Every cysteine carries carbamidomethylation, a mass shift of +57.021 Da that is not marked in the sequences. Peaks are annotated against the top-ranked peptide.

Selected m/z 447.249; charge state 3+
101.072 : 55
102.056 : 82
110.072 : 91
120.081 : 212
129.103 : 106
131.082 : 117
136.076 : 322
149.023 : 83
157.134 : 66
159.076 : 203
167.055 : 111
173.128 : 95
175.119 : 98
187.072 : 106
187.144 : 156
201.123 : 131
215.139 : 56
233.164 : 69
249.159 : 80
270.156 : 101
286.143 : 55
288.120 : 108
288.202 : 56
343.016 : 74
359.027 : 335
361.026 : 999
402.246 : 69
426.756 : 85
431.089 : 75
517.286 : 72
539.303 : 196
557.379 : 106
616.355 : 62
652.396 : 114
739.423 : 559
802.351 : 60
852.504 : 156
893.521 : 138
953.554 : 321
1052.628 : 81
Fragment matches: [(175.119, "y1"), (288.202, "y2"), (402.246, "y3"), (539.303, "y4"), (270.156, "y4++"), (652.396, "y5"), (739.423, "y6"), (852.504, "y7"), (426.756, "y7++"), (953.554, "y8"), (1052.628, "y9"), (159.076, "b2"), (288.120, "b3"), (131.082, "a2"), (102.056, "E immonium"), (110.072, "H immonium")]
Possible sequences:
* TGEVTLSIHNLR: 99%
Elemental formula: C57H98N18O19 | Calculated mass: 1338.7256 Da | Share of listed intensity explained: 40% | Cleavages seen: 10 of 11 | Order not fixed by the main ion series: T1-G2

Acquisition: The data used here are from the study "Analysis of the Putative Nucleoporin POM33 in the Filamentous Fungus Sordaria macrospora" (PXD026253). The sample originates from Sordaria macrospora. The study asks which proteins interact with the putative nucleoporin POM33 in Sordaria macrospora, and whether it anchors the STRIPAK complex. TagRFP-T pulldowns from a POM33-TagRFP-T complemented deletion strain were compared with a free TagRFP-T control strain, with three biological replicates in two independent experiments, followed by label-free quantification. Protein cleavage by trypsin. Data acquired on Q Exactive HF. Multiply charged fragments may be listed at their singly charged m/z, since the data were charge-deconvoluted.